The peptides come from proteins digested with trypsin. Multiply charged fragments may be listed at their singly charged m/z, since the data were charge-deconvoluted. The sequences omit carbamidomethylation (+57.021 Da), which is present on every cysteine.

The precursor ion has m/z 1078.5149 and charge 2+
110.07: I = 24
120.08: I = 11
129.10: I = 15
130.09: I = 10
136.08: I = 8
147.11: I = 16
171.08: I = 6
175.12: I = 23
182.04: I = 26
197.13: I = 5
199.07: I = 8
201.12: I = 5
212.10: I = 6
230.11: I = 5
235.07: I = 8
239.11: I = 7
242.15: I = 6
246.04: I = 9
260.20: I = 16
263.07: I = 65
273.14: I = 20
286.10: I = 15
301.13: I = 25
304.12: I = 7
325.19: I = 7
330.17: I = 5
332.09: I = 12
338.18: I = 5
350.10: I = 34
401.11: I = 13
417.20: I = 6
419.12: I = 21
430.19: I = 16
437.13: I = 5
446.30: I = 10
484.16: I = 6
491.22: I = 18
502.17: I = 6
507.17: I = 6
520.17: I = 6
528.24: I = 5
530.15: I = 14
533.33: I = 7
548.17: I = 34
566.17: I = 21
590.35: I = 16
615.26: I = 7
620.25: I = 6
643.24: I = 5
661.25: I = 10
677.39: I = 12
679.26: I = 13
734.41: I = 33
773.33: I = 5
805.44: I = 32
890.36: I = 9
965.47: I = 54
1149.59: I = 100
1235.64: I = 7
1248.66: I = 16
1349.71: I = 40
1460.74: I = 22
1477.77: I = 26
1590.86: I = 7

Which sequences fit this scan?
DM[+15.9949]SSEIQTVALCAGSGSSVLK (high, 99%)

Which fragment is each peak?
147.11 y1
260.20 y2
446.30 y4
533.33 y5
590.35 y6
677.39 y7
734.41 y8
805.44 y9
965.47 y10
1149.59 y12
1248.66 y13
1349.71 y14
1477.77 y15
263.07 b2
350.10 b3
437.13 b4
566.17 b5
679.26 b6
129.10 y1-H2O
130.09 y1-NH3
1460.74 y15-NH3
199.07 b2-CH4SO
286.10 b3-CH4SO
332.09 b3-H2O
419.12 b4-H2O
548.17 b5-H2O
661.25 b6-H2O
890.36 b8-H2O
235.07 a2
201.12 TV internal
212.10 QT-H2O internal
230.11 QT internal
242.15 IQ internal
330.17 SEI internal
417.20 SSEI internal

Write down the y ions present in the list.
y1, y2, y4, y5, y6, y7, y8, y9, y10, y12, y13, y14 and y15.

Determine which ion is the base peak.
m/z 1149.59 represents y12, namely the last 12 residues (ALCAGSGSSVLK), charge 1+.